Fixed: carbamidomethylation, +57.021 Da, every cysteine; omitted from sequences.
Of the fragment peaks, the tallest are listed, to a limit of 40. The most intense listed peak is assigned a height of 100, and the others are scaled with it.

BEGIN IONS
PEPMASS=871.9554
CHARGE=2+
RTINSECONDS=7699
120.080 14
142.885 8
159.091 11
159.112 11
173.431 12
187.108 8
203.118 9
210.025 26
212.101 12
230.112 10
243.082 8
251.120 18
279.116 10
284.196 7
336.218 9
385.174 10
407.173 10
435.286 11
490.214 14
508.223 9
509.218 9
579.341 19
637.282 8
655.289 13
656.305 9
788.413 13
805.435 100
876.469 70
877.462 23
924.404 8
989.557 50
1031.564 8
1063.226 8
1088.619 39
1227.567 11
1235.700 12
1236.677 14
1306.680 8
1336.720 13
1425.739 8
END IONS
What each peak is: 120.080 is imm. F; 159.112 is SV-CO internal; 187.108 is SV internal; 212.101 is QT-H2O internal; 230.112 is QT internal; 251.120 is a2; 279.116 is b2; 284.196 is VLA internal; 336.218 is y3; 407.173 is b3; 435.286 is y4; 490.214 is b4-H2O; 508.223 is b4; 579.341 is y6; 637.282 is b5-H2O; 655.289 is b5; 788.413 is y8-NH3; 805.435 is y8; 876.469 is y9; 989.557 is y10; 1088.619 is y11; 1235.700 is y12
Candidate peptides:
* FMQTFVLAPEGSVANK[Label:2H(4)] (99%)
Molecular formula: C79H119[2H]4N19O23S | Theoretical neutral mass: 1741.9011 Da | Intensity explained: 70% | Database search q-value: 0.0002 | Precursor neutral mass: 1741.896 Da

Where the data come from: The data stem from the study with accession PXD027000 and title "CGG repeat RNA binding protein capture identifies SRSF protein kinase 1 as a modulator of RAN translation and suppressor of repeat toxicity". The sample material stems from Homo sapiens. Recorded for this sample: strain: HEK293T; material: cells; extract: FLAG pull-down of PP7-tagged RNA. For digestion, trypsin was used. The measurements used Orbitrap Fusion as the mass spectrometer and HCD for fragmentation.